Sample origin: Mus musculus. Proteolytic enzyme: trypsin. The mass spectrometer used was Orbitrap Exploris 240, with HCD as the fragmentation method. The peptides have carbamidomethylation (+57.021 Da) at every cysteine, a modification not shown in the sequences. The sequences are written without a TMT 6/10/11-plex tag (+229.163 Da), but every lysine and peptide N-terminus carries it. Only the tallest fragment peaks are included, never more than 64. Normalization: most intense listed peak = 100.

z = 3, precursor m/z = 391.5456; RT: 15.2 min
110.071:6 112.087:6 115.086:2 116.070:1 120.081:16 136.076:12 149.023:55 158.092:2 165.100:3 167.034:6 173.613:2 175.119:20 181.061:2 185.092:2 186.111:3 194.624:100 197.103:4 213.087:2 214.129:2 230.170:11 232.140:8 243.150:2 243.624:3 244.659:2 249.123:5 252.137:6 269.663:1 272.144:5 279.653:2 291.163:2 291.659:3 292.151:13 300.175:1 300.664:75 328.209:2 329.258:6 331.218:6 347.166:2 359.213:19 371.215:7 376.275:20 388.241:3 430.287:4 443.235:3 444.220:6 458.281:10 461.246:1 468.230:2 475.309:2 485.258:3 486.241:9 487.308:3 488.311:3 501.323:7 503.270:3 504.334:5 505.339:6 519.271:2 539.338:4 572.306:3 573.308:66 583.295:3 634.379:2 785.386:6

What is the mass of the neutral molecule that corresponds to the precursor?
M = (m/z − 1.00728) × 3 = 1171.615 Da.

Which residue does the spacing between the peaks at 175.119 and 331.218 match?
The residue mass of arginine (R) is 156.101, which matches the gap of 156.099.

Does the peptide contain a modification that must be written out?
None to report.

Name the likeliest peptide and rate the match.
- EVDPDGRR, 0.99

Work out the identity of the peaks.
175.119 [y1]; 331.218 [y2]; 388.241 [y3]; 194.624 [y3 2+]; 503.270 [y4]; 252.137 [y4 2+]; 300.664 [y5 2+]; 272.144 [y7 3+]; 359.213 [b1]; 458.281 [b2]; 573.308 [b3]; 785.386 [b5]; 158.092 [y1-NH3]; 371.215 [y3-NH3]; 186.111 [y3-NH3 2+]; 485.258 [y4-H2O]; 486.241 [y4-NH3]; 243.624 [y4-NH3 2+]; 583.295 [y5-NH3]; 291.659 [y5-H2O 2+]; 292.151 [y5-NH3 2+]; 430.287 [a2]; 185.092 [internal DP-CO]; 213.087 [internal DP]; 214.129 [internal GR]; 112.087 [R-NH3 immonium]; 230.170 [intact tag]